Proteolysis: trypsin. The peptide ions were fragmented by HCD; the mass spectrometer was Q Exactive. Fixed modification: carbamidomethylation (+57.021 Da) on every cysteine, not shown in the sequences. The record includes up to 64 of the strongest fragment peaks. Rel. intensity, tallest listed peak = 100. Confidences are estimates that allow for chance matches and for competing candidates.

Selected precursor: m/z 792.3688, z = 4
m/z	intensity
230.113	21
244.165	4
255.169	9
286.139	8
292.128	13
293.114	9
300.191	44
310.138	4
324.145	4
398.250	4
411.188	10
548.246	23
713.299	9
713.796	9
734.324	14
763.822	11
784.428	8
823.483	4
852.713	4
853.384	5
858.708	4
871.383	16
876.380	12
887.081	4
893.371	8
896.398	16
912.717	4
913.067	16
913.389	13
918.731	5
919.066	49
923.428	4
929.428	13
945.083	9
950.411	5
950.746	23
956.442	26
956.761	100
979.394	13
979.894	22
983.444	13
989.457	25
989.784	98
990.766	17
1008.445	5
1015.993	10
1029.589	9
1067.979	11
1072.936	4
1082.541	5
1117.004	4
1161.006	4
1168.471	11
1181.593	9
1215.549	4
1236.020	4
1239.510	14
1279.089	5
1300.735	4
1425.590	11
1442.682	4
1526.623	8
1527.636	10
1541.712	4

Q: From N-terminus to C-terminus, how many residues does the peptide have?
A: 25 residues.

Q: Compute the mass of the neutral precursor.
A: Neutral mass = 4 × (m/z − 1.00728) = 3165.446 Da.

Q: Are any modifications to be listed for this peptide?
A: None.

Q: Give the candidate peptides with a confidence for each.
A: SLVLQRPQTWGDCVTWACHHWHTQY (secure, 99%)

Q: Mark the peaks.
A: 292.128 = y2-H2O; 293.114 = y2-NH3; 300.191 = b3; 310.138 = y2; 398.250 = internal-LQR; 411.188 = y3; 548.246 = y4; 713.299 = y10²⁺; 713.796 = y10²⁺ M+1; 734.324 = y5; 763.822 = y11²⁺; 871.383 = y6; 893.371 = y13²⁺; 918.731 = y21³⁺; 979.394 = y15²⁺; 979.894 = y15²⁺ M+1; 989.457 = y23³⁺; 1008.445 = y7; 1168.471 = y8; 1239.510 = y9; 1425.590 = y10; 1526.623 = y11; 1527.636 = y11 M+1

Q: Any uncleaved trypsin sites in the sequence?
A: It has none.

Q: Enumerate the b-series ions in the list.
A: b3.

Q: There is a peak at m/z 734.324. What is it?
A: The ion observed at m/z 734.324 is y5. It represents the last 5 residues (WHTQY), charge 1+.